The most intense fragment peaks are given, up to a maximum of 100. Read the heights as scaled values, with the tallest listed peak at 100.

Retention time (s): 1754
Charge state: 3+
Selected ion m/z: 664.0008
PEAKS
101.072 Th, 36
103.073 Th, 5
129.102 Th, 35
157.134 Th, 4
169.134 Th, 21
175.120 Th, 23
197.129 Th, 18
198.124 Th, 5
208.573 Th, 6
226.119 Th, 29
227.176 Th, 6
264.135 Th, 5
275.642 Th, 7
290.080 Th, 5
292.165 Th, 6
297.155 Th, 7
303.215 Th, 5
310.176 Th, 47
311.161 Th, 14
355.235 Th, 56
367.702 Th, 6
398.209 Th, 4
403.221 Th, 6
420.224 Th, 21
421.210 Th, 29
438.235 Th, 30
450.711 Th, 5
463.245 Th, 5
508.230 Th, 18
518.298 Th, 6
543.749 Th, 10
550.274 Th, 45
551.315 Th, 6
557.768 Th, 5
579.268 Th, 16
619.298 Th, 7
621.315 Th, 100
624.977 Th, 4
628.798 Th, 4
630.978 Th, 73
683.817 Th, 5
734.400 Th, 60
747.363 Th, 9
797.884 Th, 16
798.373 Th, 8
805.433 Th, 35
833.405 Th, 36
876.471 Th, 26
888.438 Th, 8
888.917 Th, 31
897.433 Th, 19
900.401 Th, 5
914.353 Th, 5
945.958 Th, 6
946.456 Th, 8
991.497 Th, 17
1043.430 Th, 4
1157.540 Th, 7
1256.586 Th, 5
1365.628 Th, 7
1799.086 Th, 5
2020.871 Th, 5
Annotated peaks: imm Q at 101.072, a2 at 169.134, y1 at 175.120, b2 at 197.129, internal-PQ-CO at 198.124, internal-PQ at 226.119, y4++ at 275.642, internal-PQA at 297.155, y2 at 303.215, y5++ at 311.161, y6++ at 367.702, y7++ at 403.221, y3 at 463.245, y4 at 550.274, b10++ at 557.768, y5 at 621.315, b12++ at 628.798, y17+++ at 630.978, y6 at 734.400, y13++ at 747.363, y14++ at 797.884, y7 at 805.433, y15++ at 833.405, y8 at 876.471, y16-H2O++ at 888.438, y16-NH3++ at 888.917, y16++ at 897.433, y17++ at 945.958, y17++ iso1 at 946.456, y9 at 991.497, b12 at 1256.586
Ranked matches:
#1 VPQATK[Carbamyl]AEMDAAIASC[Carbamidomethyl]KR: 0.45
Neutral mass: 1988.981 Da

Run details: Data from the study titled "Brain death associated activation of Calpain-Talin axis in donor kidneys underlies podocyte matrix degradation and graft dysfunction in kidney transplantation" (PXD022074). The sample was sourced from Homo sapiens. Conditions of this sample: run type: fraction series; material: kidney cortex biopsy, pooled; fraction: gel slice 13. The proteins underwent trypsin digestion. Mass spectrometer: Q Exactive HF.